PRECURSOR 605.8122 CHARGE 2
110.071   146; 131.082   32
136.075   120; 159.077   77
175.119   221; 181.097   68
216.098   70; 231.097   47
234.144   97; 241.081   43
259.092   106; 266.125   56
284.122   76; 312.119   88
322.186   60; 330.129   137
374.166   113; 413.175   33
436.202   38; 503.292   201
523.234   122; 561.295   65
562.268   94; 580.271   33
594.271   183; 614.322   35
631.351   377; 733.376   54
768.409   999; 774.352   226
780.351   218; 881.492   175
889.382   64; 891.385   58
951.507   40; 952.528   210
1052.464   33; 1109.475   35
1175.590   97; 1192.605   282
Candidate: EEAIHQSQLR (0.99)
Mods: none
Calculated mass: 1209.6102 Da
Precursor mass error: -0.3 ppm
Residues the ladder does not order: S7-L9
Interpreted peaks:
ion	m/z
immonium H	110.071
y1	175.119
internal QS	216.098
a2	231.097
b2-H2O	241.081
b2	259.092
internal HQ	266.125
b3-H2O	312.119
internal AIH	322.186
b3	330.129
y4	503.292
b5	580.271
y5-NH3	614.322
y5	631.351
y6	768.409
y7	881.492
y8	952.528

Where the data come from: Protease for the digest: trypsin. The peptides were measured on Orbitrap Fusion Lumos.